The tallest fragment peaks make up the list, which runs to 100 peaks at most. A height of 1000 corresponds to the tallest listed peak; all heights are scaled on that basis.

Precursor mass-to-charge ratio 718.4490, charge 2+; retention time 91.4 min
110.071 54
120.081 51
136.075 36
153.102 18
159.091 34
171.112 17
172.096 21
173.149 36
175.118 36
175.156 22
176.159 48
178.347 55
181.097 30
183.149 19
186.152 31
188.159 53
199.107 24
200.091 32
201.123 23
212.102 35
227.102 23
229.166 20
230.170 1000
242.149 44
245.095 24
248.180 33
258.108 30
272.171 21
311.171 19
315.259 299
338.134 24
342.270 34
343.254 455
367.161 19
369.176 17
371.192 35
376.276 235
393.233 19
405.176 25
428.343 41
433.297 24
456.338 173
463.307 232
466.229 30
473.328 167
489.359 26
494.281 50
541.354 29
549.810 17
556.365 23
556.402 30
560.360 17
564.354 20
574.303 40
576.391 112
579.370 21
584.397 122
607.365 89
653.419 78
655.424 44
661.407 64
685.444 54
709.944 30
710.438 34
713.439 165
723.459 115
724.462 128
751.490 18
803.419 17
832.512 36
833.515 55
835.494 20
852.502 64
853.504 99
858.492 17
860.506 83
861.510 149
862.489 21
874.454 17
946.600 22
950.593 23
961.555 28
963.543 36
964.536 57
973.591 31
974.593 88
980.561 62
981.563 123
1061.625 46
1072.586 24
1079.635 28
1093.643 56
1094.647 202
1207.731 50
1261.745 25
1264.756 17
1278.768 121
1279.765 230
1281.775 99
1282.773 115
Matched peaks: 376.276 (y1 +K[+229.1629]), 463.307 (y2 +S), 576.391 (y3 +L), 723.459 (y4 +F), 852.502 (y5 +E), 980.561 (y6 +Q), 1093.643 (y7 +I), 343.254 (b1 +[+229.1629]-I), 456.338 (b2 +I), 584.397 (b3 +Q), 713.439 (b4 +E), 860.506 (b5 +F), 973.591 (b6 +L), 315.259 (a1), 428.343 (a2), 556.402 (a3), 685.444 (a4), 832.512 (a5), 371.192 (internal-IQE), 405.176 (internal-QEF), 120.081 (immonium F), 230.170 (intact tag)
Ranking:
1. [+229.1629]-IIQEFLSK[+229.1629] 0.99
Modified residues: a TMT 6/10/11-plex tag on the N-terminus and a TMT 6/10/11-plex tag on K8 | Elemental formula: C62[13C]8H116N12[15N]2O17 | Calculated mass: 1434.8852 Da | Error: -1.2 ppm | Explained intensity: 49% | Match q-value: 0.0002 | Source protein: DNA mismatch repair protein Msh2 (MSH2, P43246) | Position in protein: 883-890 | Order not shown by the fragments: none

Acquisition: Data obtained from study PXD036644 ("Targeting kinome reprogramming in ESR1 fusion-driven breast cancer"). Organisms in this study: Homo sapiens and Mus musculus. Recorded for this sample: material: patient-derived xenograft tumor; clinical group: ER-positive breast cancer; fraction: 04. Protein cleavage by trypsin. For these measurements the instrument was LTQ Orbitrap and fragmentation was done by HCD.